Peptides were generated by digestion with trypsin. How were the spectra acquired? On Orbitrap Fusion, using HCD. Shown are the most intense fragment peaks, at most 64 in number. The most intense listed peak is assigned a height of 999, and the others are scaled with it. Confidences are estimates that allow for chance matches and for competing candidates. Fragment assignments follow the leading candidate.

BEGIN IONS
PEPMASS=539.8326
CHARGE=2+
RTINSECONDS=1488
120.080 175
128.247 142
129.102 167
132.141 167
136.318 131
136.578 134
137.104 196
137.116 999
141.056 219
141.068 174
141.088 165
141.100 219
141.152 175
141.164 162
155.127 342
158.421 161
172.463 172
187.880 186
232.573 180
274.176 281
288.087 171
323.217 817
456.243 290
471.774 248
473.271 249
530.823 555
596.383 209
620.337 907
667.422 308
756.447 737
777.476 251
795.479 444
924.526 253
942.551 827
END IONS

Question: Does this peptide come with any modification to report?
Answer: Yes, namely a heavy SILAC label on K1, a heavy SILAC label on K6 and a heavy SILAC label on K9.

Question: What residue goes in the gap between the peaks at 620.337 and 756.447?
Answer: The interval measures 136.110 and matches lysine (K) with a heavy SILAC label, residue mass 136.109.

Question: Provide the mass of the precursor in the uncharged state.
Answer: M = (m/z − 1.00728) × 2 = 1077.651 Da.

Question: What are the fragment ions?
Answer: 155.127 y1 +K[Label:13C(6)15N(2)], 323.217 y3 +PA, 596.383 y5 +HK[Label:13C(6)15N(2)], 667.422 y6 +A, 795.479 y7 +Q, 942.551 y8 +F, 471.774 y8(2+), 620.337 b5, 756.447 b6 +K[Label:13C(6)15N(2)], 924.526 b8 +PA, 137.116 y1-H2O, 530.823 precursor-H2O(2+), 274.176 internal HK[Label:13C(6)15N(2)], 473.271 internal QAHK[Label:13C(6)15N(2)], 120.080 Imm-F

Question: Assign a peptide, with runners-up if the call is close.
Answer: K[Label:13C(6)15N(2)]FQAHK[Label:13C(6)15N(2)]PAK[Label:13C(6)15N(2)]
Probability: 99%